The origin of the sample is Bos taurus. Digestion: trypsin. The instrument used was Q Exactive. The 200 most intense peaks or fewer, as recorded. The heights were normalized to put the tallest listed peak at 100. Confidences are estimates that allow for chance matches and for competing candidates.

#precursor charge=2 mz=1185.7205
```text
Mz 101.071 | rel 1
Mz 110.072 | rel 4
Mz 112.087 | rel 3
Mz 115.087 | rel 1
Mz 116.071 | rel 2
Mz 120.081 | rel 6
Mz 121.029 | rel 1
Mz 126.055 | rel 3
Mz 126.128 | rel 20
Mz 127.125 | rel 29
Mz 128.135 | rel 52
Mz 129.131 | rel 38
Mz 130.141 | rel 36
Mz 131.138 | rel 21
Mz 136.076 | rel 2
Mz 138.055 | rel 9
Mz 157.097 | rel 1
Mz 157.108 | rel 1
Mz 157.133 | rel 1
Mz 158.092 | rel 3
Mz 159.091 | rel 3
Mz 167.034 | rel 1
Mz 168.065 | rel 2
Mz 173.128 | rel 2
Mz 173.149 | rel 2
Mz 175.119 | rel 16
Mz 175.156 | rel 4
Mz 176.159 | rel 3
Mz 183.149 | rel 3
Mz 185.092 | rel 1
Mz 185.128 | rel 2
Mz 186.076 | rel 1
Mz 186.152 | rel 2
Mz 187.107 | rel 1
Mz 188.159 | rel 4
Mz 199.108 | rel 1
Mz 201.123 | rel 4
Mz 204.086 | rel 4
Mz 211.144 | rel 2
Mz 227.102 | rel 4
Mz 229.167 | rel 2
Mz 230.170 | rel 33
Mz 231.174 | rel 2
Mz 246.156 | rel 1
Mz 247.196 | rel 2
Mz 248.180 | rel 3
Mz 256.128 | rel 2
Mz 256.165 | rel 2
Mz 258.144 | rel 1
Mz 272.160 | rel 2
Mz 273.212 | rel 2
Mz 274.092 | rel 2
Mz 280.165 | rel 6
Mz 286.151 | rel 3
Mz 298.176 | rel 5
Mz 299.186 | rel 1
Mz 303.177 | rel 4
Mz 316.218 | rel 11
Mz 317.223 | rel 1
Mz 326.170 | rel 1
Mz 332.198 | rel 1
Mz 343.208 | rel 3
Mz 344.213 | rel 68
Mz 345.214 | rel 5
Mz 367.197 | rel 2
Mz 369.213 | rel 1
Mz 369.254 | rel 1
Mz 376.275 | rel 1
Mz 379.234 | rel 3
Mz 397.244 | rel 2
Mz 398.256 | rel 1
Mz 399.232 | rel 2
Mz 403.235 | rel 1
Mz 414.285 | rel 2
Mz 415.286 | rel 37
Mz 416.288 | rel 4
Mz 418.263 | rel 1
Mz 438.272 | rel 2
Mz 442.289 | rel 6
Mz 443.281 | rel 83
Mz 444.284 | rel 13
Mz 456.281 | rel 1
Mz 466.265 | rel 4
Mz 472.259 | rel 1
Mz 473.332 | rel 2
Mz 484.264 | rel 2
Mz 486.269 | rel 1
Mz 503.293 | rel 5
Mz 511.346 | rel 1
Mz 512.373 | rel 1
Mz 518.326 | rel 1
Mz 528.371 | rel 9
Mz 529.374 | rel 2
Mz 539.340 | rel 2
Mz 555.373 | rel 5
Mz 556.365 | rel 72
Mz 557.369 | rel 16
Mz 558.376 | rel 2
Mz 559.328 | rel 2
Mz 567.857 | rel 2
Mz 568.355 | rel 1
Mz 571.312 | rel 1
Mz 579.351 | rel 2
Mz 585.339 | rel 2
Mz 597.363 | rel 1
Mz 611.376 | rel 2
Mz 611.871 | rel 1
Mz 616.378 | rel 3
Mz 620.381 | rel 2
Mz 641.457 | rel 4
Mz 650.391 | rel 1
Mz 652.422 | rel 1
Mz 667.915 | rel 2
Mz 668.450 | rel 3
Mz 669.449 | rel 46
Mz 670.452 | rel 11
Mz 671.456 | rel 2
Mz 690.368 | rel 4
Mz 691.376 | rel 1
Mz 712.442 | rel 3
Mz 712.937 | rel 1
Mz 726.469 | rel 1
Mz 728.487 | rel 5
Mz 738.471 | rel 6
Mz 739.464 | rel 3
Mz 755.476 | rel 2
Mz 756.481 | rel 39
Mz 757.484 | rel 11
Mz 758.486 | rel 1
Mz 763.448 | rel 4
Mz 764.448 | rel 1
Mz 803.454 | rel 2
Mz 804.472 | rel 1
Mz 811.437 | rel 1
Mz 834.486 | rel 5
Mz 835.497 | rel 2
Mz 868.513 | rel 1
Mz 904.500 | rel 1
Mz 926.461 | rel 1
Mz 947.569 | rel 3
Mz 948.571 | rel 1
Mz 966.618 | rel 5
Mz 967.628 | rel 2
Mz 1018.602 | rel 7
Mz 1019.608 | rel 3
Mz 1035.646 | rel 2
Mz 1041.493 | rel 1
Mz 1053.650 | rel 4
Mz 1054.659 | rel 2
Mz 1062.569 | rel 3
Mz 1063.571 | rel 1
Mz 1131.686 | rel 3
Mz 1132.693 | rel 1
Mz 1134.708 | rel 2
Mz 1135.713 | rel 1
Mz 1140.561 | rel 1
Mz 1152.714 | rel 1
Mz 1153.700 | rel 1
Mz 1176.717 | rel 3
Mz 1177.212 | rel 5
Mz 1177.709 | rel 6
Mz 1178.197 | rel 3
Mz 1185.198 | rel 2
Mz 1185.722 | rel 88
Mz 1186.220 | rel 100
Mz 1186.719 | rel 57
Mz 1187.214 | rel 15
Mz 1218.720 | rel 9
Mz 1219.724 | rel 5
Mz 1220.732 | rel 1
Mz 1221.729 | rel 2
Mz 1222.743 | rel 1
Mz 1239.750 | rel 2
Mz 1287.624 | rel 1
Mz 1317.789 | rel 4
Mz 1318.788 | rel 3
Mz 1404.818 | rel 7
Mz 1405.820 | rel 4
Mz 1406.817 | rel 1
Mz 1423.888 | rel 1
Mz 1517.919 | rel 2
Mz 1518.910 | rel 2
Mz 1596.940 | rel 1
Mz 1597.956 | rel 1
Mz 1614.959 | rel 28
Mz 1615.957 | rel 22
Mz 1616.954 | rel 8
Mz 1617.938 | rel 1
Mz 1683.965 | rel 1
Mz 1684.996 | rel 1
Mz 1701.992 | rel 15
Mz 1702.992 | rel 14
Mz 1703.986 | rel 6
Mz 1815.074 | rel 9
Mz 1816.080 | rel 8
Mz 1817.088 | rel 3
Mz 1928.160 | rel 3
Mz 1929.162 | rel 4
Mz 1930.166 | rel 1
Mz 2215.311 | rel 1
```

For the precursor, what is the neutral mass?
In daltons, 2369.426, from (m/z − 1.00728) × 2.

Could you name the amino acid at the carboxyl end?
The residue is arginine (R).

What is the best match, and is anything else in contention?
1. (+229.16)-NVILSPLSVSIALAFLSLGAR, secure

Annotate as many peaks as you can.
112.087 -> imm. R-NH3, 120.081 -> imm. F, 126.128 -> tag reporter, 127.125 -> tag reporter, 128.135 -> tag reporter, 129.131 -> tag reporter, 130.141 -> tag reporter, 131.138 -> tag reporter, 157.097 -> int SP-CO, 157.108 -> y1-H2O, 157.133 -> int IA-CO, 158.092 -> y1-NH3, 173.128 -> int LS-CO, 175.119 -> y1, 183.149 -> int PL-CO, 185.092 -> int SP, 185.128 -> int IA, 187.107 -> int SV, 201.123 -> int LS, 211.144 -> int PL, 230.170 -> intact tag, 231.174 -> intact tag isotope, 246.156 -> y2, 256.165 -> int ALA, 258.144 -> int SLG, 272.160 -> int SIA, 280.165 -> int LSP-H2O, 286.151 -> y3-NH3, 298.176 -> int LSP, 303.177 -> y3, 316.218 -> a1, 317.223 -> a1 isotope, 332.198 -> int LAF, 344.213 -> b1, 345.214 -> b1 isotope, 397.244 -> int PLSV, 399.232 -> y4-NH3, 403.235 -> int ALAF, 415.286 -> a2, 416.288 -> a2 isotope, 443.281 -> b2, 444.284 -> b2 isotope, 486.269 -> y5-NH3, 503.293 -> y5, 528.371 -> a3, 529.374 -> a3 isotope, 539.340 -> b3-NH3, 556.365 -> b3, 557.369 -> b3 isotope, 558.376 -> b3 2nd isotope, 597.363 -> int PLSVSI, 616.378 -> y6, 641.457 -> a4, 650.391 -> y13-H2O++, 652.422 -> b4-NH3, 669.449 -> b4, 670.452 -> b4 isotope, 671.456 -> b4 2nd isotope, 728.487 -> a5, 738.471 -> b5-H2O, 756.481 -> b5, 757.484 -> b5 isotope, 758.486 -> b5 2nd isotope, 763.448 -> y7, 764.448 -> y7 isotope, 834.486 -> y8, 947.569 -> y9, 948.571 -> y9 isotope, 966.618 -> b7, 967.628 -> b7 isotope, 1018.602 -> y10, 1019.608 -> y10 isotope, 1035.646 -> b8-H2O, 1053.650 -> b8, 1054.659 -> b8 isotope, 1131.686 -> y11, 1132.693 -> y11 isotope, 1134.708 -> b9-H2O, 1135.713 -> b9-H2O isotope, 1152.714 -> b9, 1176.717 -> prec-H2O++, 1177.212 -> prec-NH3++, 1177.709 -> prec-NH3++ isotope, 1185.722 -> prec++, 1186.220 -> prec++ isotope, 1186.719 -> prec++ 2nd isotope, 1187.214 -> prec++ 3rd isotope, 1218.720 -> y12, 1219.724 -> y12 isotope, 1220.732 -> y12 2nd isotope, 1221.729 -> b10-H2O, 1222.743 -> b10-H2O isotope, 1239.750 -> b10, 1317.789 -> y13, 1318.788 -> y13 isotope, 1404.818 -> y14, 1405.820 -> y14 isotope, 1406.817 -> y14 2nd isotope, 1596.940 -> y16-H2O, 1597.956 -> y16-H2O isotope, 1614.959 -> y16, 1615.957 -> y16 isotope, 1616.954 -> y16 2nd isotope, 1683.965 -> y17-H2O, 1701.992 -> y17, 1702.992 -> y17 isotope, 1703.986 -> y17 2nd isotope, 1815.074 -> y18, 1816.080 -> y18 isotope, 1817.088 -> y18 2nd isotope, 1928.160 -> y19, 1929.162 -> y19 isotope, 1930.166 -> y19 2nd isotope

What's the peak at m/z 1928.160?
m/z 1928.160, ion y19, the last 19 residues (ILSPLSVSIALAFLSLGAR), charge 1+.

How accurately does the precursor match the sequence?
We calculate m/z 1185.7197, so the error is +0.6 ppm.

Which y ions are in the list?
y1, y2, y3, y5, y6, y7, y8, y9, y10, y11, y12, y13, y14, y16, y17, y18 and y19.

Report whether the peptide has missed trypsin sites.
None present.